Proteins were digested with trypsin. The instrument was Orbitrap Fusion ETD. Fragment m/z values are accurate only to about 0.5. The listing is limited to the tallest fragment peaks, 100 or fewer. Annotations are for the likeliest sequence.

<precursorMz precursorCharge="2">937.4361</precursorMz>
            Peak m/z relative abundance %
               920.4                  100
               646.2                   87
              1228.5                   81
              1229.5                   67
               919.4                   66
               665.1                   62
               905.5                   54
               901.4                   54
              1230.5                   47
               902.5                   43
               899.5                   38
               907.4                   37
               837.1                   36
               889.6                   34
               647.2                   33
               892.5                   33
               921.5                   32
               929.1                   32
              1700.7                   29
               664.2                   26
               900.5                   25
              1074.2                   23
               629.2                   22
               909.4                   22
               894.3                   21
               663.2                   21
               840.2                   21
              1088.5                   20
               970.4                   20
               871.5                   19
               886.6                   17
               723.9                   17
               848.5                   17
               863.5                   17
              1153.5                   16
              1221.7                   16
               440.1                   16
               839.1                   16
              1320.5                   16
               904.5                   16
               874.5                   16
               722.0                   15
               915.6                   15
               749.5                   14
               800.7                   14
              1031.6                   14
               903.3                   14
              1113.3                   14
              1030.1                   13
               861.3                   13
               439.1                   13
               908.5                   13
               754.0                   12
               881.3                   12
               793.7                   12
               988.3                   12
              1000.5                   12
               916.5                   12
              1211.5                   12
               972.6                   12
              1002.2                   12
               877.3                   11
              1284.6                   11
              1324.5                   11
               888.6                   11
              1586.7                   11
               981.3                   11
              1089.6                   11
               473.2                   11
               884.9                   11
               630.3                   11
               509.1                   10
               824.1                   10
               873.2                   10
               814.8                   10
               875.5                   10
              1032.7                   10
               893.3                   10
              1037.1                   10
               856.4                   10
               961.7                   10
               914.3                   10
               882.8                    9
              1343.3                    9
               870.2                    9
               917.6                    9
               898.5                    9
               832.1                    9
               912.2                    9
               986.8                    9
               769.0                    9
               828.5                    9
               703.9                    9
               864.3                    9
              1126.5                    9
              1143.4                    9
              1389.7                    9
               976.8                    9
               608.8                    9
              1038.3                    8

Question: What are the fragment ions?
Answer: y5 646.2, y7 874.5, y10 1221.7, y11 1320.5, y13 1586.7, b7 871.5, b8 1000.5, b9 1113.3, b10 1228.5, y7-18 856.4, b10-17 1211.5, y5 M+1 647.2, y7 M+1 875.5, b10 M+1 1229.5

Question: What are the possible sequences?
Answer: MREHVMSEIDNNKDR
Confidence: 99%